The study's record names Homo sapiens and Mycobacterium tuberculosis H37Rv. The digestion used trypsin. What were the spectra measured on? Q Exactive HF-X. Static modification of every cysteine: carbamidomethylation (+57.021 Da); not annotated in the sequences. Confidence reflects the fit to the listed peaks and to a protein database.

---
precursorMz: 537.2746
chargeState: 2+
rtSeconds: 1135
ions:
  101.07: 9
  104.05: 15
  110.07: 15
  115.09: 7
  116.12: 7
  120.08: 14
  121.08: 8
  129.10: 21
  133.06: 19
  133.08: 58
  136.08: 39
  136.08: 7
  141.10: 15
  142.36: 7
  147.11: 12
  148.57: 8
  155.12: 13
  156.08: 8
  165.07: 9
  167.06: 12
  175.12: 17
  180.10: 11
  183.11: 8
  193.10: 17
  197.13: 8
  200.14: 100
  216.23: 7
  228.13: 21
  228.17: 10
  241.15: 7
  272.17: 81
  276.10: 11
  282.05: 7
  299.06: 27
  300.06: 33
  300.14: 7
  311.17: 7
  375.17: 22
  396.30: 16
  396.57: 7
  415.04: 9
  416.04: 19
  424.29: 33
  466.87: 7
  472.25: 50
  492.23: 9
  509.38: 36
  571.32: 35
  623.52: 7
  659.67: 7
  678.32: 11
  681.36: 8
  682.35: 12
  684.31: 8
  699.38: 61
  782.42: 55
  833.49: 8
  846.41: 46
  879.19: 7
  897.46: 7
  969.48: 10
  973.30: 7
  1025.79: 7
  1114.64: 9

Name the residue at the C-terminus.
Arginine, written R.

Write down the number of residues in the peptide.
Residues: 9.

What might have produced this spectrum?
NIM[Oxidation]QVAEPR
Confidence: confident

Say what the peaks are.
175.12 is y1, 272.17 is y2, 472.25 is y4, 571.32 is y5, 699.38 is y6, 846.41 is y7, 228.13 is b2, 375.17 is b3, 681.36 is y6-H2O, 682.35 is y6-NH3, 782.42 is y7-CH4SO, 311.17 is b3-CH4SO, 200.14 is a2, 101.07 is imm(Q)